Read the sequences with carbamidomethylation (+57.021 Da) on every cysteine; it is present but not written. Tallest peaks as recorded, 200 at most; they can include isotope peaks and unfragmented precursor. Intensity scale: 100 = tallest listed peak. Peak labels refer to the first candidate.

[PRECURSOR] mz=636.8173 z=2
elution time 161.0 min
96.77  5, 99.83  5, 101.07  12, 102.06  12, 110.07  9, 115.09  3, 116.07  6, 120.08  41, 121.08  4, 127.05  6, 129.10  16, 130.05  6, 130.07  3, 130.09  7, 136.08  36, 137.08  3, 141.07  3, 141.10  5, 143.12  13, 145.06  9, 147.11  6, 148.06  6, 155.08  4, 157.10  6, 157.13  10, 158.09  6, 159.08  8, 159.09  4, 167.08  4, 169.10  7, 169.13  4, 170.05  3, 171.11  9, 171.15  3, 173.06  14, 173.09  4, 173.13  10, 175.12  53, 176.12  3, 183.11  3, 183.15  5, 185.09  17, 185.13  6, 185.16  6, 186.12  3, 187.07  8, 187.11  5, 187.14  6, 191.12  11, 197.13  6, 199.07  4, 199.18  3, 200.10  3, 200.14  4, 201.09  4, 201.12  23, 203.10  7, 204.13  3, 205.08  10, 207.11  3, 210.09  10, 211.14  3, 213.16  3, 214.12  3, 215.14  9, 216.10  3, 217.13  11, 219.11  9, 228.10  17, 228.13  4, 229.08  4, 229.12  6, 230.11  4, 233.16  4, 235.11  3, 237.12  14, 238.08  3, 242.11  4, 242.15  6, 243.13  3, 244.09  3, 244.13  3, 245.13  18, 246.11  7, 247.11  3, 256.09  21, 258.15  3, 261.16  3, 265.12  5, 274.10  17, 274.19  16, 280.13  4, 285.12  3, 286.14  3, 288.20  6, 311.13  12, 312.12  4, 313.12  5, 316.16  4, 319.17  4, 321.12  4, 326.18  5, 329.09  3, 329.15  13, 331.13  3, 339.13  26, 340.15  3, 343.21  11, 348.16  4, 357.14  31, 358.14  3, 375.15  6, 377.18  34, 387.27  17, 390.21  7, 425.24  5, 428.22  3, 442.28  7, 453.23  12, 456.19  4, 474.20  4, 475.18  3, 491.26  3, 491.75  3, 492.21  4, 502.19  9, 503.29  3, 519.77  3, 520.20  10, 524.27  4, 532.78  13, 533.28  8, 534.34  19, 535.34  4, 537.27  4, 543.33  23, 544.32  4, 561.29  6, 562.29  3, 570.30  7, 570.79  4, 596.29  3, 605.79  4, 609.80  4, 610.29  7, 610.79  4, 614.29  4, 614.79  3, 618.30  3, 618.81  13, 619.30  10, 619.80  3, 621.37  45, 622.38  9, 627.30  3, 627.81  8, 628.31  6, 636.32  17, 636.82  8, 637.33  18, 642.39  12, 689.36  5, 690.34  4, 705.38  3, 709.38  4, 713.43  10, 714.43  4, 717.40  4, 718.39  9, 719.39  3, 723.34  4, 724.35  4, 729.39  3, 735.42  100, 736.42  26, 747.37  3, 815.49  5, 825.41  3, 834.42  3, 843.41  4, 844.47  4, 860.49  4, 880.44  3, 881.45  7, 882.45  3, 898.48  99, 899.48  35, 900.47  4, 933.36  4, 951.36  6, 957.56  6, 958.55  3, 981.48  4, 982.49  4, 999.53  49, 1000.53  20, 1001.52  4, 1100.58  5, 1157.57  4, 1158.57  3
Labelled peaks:
y1	175.12
y2	274.19
y3	387.27
y4	534.34
y5	621.37
y6	735.42
y7	898.48
y8	999.53
y9	1100.58
b2	173.06
b3	274.10
b4	375.15
y1-NH3	158.09
y6-NH3	718.39
y7-NH3	881.45
y8-H2O++	491.26
y8-NH3++	491.75
y10-H2O++	570.30
y10-NH3++	570.79
b3-H2O	256.09
b4-H2O	357.14
b5-H2O	520.20
a2	145.06
a3	246.11
p-H2O++	627.81
p++	636.82
internal GT-H2O	141.07
internal GT	159.08
internal TT-H2O	185.09
internal LV-CO	185.16
internal TT	203.10
internal SF-CO	207.11
internal LV	213.16
internal FL-CO	233.16
internal SF	235.11
internal TY-CO	237.12
internal TY-H2O	247.11
internal FL	261.16
internal TY	265.12
imm. F	120.08
imm. Y	136.08
imm. F M+1	121.08
imm. Y M+1	137.08
y1 M+1	176.12
b4-H2O M+1	358.14
y5 M+1	622.38
p-H2O++ M+1	628.31
y6 M+1	736.42
y7-NH3 M+1	882.45
y7 M+1	899.48
y8 M+1	1000.53
Potential peptides: {"N(+0.98)GTTYNSFLVR": "near certain, 99%"}
Precursor error: +4.3 ppm | Matched intensity: 48% | Cleavages seen: 9 of 10 | Measured neutral mass: 1271.620 Da | Order not shown by the fragments: N1-G2

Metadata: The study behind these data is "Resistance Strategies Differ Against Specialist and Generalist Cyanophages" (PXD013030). The proteins underwent trypsin digestion. Instrument: Q Exactive, HCD.